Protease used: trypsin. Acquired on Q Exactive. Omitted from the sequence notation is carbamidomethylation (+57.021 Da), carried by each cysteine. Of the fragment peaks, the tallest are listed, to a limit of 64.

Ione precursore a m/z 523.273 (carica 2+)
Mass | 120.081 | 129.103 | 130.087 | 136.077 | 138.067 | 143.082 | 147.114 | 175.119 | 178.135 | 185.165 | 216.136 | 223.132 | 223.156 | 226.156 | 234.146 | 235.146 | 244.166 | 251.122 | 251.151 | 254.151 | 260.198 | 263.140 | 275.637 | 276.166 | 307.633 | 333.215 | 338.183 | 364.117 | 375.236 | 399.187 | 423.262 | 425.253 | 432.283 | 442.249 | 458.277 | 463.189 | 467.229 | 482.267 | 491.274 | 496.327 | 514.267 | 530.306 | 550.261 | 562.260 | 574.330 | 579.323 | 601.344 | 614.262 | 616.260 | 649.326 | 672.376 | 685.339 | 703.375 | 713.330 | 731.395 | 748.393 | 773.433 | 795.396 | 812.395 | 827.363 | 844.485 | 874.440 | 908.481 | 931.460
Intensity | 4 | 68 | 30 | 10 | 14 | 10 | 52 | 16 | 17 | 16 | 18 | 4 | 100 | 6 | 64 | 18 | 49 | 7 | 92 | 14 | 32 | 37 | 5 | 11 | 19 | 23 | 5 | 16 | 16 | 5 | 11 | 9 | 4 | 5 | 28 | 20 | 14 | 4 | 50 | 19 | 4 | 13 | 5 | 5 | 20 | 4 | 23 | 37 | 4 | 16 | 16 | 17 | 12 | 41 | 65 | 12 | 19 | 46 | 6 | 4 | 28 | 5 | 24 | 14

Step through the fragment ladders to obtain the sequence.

For the precursor at m/z 523.273 in charge state 2+, the neutral mass is 1044.531 Da.

From a start of water plus a proton (19.018), the y ions read from the C-terminal end:
y1 147.114: +128.096 = K
y2 234.146: +87.032 = S
y3 333.215: +99.069 = V
y4 432.283: +99.068 = V
y5 579.323: +147.040 = M(+15.99)
y7 795.396: +216.073 = a mass that would fit D + T, or E + S
y8 908.481: +113.085 = L/I
What is left from the last y ion to MH+: 137.06 = H

Starting from a proton (1.007), the b series reads from the N-terminus:
b2 251.151: +250.144 = a mass that would fit H + L/I
b3 338.183: +87.032 = S
b4 467.229: +129.046 = E
b5 614.262: +147.033 = M(+15.99)
b6 713.330: +99.068 = V
b7 812.395: +99.065 = V
How far from the last b ion to MH+ minus water? 215.13 = a mass that would fit K + S

matched_peptide = HLSEM[Oxidation]VVSK; calculated_mass = 1044.527 Da. The steps do not tell L from I, so the letters chosen there are not shown by the ladders.

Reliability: secure
Annotated peaks:
ion	m/z
y1	147.114
y2	234.146
y3	333.215
y4	432.283
y5	579.323
y7	795.396
y8	908.481
b2	251.151
b3	338.183
b4	467.229
b5	614.262
b5 2+	307.633
b6	713.330
b7	812.395
y1-H2O	129.103
y1-NH3	130.087
y2-H2O	216.136
y7-CH4SO	731.395
y8-CH4SO	844.485
b5-CH4SO	550.261
a2	223.156
a6	685.339
precursor-CH4SO 2+	491.274
precursor-H2O 2+	514.267
SEM[Oxidation] internal	364.117
SEM[Oxidation]V internal	463.189